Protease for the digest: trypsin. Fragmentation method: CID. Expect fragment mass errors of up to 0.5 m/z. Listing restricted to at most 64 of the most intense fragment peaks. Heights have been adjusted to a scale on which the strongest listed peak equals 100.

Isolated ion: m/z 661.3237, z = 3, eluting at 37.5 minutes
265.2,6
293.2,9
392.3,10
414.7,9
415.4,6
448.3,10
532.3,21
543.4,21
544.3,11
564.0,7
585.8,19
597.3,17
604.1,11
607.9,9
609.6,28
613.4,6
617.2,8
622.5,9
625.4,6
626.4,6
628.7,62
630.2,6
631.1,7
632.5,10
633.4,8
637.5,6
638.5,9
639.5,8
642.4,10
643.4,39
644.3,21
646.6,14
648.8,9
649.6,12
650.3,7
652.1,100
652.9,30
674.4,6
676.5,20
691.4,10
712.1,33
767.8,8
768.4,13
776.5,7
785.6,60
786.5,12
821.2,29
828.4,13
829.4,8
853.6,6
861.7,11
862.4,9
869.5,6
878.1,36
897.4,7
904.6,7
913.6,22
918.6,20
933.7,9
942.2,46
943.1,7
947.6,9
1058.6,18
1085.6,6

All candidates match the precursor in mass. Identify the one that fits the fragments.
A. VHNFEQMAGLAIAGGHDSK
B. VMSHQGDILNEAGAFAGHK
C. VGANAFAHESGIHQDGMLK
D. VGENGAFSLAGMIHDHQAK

C, peptide VGANAFAHESGIHQDGMLK. For the b and y ions, the match counts are 6 for A, 8 for B, 21 for C and 3 for D.

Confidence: 99%
Peaks accounted for:
y18(3+) 628.7
y14(2+) 785.6
y18(2+) 942.2
y16(2+) 878.1
y13(2+) 712.1
y15(2+) 821.2
y17(3+) 609.6
y17(2+) 913.6
y10(2+) 543.4
b18(2+) 918.6
y12(2+) 676.5
y16(3+) 585.8
b13(2+) 646.6
y7 828.4
b8 768.4
y4 448.3
y6 691.4
y11(2+) 607.9
y7(2+) 414.7
b15(2+) 767.8
y7 M+1 829.4
y17-H2O(2+) 904.6
b9 897.4
y14-H2O(2+) 776.5
b13-H2O(2+) 637.5
y6-NH3 674.4
b7-H2O 613.4
y10 1085.6